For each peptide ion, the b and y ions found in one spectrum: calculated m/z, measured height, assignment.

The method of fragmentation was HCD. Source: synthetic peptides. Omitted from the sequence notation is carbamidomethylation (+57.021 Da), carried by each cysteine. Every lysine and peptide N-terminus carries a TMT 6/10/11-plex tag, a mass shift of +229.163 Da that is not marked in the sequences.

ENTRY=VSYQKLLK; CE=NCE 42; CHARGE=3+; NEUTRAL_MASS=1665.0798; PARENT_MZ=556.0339
|m/z|norm. int.|Ion|
|-----|-----|-----|
|329.239|7402|b1|
|376.276|9999|y1|
|416.271|4499|b2|
|480.355|1800|y4²⁺|
|489.360|5400|y2|
|532.829|4699|b5²⁺|
|544.384|1600|y5²⁺|
|579.334|2500|b3|
|589.371|3300|b6²⁺|
|602.444|5297|y3|
|625.915|1400|y6²⁺|
|645.913|2500|b7²⁺|
|669.431|7499|y7²⁺|
|707.393|3300|b4|
|959.702|1200|y4|

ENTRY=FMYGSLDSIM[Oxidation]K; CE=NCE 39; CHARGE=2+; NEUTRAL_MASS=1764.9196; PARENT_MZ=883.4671
|m/z|norm. int.|Ion|
|-----|-----|-----|
|376.276|7402|y1|
|377.239|9999|b1|
|508.279|9198|b2|
|523.311|800|y2|
|671.342|3401|b3|
|723.427|1200|y4|
|728.364|2400|b4|
|815.396|3200|b5|
|838.454|400|y5|
|928.480|1400|b6|
|1043.507|5800|b7|
|1130.539|2600|b8|
|1243.623|1000|b9|

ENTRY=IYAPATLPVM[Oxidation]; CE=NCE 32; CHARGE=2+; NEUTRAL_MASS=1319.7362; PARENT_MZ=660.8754
|m/z|norm. int.|Ion|
|-----|-----|-----|
|166.053|3899|y1|
|265.122|1300|y2|
|343.254|1100|b1|
|362.174|9999|y3|
|475.258|400|y4|
|506.318|1500|b2|
|577.355|5600|b3|
|674.407|300|b4|
|745.445|1899|b5|
|846.492|8197|b6|
|959.576|6498|b7|
|1056.629|100|b8|
|1155.698|400|b9|

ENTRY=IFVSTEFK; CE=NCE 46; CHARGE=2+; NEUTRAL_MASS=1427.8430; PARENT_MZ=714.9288
|m/z|norm. int.|Ion|
|-----|-----|-----|
|343.254|9999|b1|
|376.276|3300|y1|
|490.323|7099|b2|
|523.344|2700|y2|
|589.391|2099|b3|
|652.387|800|y3|
|676.423|1200|b4|
|753.434|700|y4|
|777.471|400|b5|
|840.466|1100|y5|
|906.513|400|b6|
|939.535|300|y6|
|1086.603|300|y7|